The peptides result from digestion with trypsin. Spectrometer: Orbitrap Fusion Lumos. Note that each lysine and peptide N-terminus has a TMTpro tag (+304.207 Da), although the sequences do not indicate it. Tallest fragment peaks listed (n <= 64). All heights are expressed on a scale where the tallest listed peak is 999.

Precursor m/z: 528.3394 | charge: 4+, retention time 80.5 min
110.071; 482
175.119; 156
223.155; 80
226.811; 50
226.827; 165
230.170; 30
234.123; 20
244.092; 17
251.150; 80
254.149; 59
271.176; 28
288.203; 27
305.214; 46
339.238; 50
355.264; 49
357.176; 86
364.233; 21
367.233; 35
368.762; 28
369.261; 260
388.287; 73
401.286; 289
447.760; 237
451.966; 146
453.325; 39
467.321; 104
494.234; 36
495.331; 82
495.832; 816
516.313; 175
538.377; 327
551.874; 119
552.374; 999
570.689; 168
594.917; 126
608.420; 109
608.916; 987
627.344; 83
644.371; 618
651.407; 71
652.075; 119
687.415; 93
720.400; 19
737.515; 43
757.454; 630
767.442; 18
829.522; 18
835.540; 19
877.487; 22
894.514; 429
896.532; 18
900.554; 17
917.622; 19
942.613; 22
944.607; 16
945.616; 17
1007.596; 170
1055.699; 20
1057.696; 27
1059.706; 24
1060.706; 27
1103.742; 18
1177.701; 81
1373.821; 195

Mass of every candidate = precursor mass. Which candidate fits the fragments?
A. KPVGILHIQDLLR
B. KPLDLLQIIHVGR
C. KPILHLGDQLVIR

Option: A; peptide: KPVGILHIQDLLR. Counting the matched b and y ions gives 21 for A, 5 for B and 6 for C.

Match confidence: confident, 99%
Identified fragments:
110.071	imm H
175.119	y1
223.155	int. LH-CO
244.092	int. QD
251.150	int. LH
254.149	int. PVG
271.176	y2-NH3
288.203	y2
305.214	cleaved tag
357.176	int. IQD
364.233	int. ILH
367.233	int. PVGI
369.261	b1++
401.286	y3
447.760	y7++
451.966	b7+++
467.321	b3++
494.234	int. HIQD
495.832	b4++
516.313	y4
552.374	b5++
570.689	b10+++
608.916	b6++
627.344	y5-NH3
644.371	y5
687.415	y12++
737.515	b1
757.454	y6
877.487	y7-NH3
894.514	y7
1007.596	y8
1103.742	b5
1177.701	y10
1373.821	y12